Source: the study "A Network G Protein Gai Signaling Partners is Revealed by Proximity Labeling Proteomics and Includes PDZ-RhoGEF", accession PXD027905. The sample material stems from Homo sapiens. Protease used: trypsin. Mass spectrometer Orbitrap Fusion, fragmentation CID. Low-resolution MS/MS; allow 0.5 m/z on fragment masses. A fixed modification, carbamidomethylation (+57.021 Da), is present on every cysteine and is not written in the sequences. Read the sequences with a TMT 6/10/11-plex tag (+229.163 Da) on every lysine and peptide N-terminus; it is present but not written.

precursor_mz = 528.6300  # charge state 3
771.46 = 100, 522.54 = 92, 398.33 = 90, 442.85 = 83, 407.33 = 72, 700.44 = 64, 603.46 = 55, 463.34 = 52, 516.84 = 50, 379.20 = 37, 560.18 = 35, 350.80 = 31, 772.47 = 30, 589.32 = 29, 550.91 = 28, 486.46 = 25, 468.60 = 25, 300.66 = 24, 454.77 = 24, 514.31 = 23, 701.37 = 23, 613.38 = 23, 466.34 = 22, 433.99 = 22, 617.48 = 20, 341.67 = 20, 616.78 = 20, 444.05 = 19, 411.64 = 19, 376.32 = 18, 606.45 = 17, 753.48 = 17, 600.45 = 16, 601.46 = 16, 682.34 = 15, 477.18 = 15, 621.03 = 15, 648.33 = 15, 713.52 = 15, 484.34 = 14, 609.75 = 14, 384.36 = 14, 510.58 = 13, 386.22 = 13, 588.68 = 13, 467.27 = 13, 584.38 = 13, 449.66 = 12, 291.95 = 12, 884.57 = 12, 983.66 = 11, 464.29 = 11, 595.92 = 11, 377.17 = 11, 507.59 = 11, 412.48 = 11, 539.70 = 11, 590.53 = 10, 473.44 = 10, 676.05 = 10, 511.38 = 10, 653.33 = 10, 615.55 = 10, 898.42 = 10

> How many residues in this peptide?
The peptide is 13 residues long.

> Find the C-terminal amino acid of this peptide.
Arginine, written R.

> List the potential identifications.
LAANTIASFSGFR (0.99)

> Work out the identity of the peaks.
y7 = 771.46; b6-H2O++ = 398.33; y8++ or b7++ = 442.85; b6++ = 407.33; y6 or b5 = 700.44; b10++ = 603.46; y3 = 379.20; b9++ = 560.18; y6++ = 350.80; y7 13C = 772.47; b8++ = 486.46; y5 = 613.38; y4 = 466.34; b7-H2O++ or y8-H2O++ = 433.99; y7++ = 386.22; y8 or b7 = 884.57

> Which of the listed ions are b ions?
b6, b8, b9 and b10.

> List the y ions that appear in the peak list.
y3, y4, y5, y6 and y7.

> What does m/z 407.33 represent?
m/z 407.33 = b6++; the first 6 residues (LAANTI), charge 2+.